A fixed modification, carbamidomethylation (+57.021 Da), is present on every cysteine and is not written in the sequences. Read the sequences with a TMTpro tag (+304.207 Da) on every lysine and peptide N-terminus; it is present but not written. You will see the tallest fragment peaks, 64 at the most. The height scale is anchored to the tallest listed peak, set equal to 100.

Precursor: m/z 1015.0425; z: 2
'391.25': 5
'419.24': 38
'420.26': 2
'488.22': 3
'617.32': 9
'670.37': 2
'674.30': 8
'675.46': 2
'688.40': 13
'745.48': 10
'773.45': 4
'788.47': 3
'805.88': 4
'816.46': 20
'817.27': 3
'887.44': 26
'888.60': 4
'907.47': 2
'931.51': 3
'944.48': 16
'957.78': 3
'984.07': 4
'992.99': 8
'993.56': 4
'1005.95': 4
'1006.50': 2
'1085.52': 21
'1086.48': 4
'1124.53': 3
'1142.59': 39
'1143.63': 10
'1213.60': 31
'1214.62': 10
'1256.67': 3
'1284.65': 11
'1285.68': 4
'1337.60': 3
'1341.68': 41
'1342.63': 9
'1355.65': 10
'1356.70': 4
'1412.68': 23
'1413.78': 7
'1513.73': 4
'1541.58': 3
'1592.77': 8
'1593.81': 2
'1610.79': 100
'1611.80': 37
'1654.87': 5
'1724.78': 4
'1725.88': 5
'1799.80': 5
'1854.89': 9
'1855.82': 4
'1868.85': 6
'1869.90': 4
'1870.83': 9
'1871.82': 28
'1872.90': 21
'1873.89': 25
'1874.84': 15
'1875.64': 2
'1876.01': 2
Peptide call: NPTAGAAGPGGTVWLAER - very strong, 99%
PTMs: only the fixed ones
Chemical formula: C83[13C]7H142N24[15N]2O27
Calculated monoisotopic mass: 2028.0713 Da
Precursor mass error: -0.4 ppm
Matched intensity: 79%
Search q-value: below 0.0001
Protein: Glucose/Sorbosone dehydrogenase domain-containing protein (KY5_7990c, A0A291QN65)
Position in protein: 49-66
Precursor neutral mass: 2028.070 Da
Fragment assignments: a1 (391.25), b1 (419.24), b1 M+1 (420.26), y4 (488.22), b3 (617.32), b4-H2O (670.37), y5 (674.30), y5 M+1 (675.46), b4 (688.40), b5 (745.48), y6 (773.45), a6 (788.47), y17++ (805.88), b6 (816.46), b6 M+1 (817.27), b7 (887.44), b7 M+1 (888.60), y8 (931.51), b8 (944.48), prec-H2O++ (1005.95), y10 (1085.52), y10 M+1 (1086.48), y11-H2O (1124.53), y11 (1142.59), y11 M+1 (1143.63), y12 (1213.60), y12 M+1 (1214.62), b12 (1256.67), y13 (1284.65), y13 M+1 (1285.68), b13-H2O (1337.60), y14 (1341.68), y14 M+1 (1342.63), b13 (1355.65), b13 M+1 (1356.70), y15 (1412.68), y15 M+1 (1413.78), y17-H2O (1592.77), y17 (1610.79), y17 M+1 (1611.80), b15 (1654.87), b16 (1725.88), b17 (1854.89), b17 M+1 (1855.82)

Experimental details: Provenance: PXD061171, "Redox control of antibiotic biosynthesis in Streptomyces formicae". Organism: Streptomyces formicae. Digestion: trypsin. Acquisition: CID on Orbitrap Eclipse. Fragment tolerance: 0.5 m/z.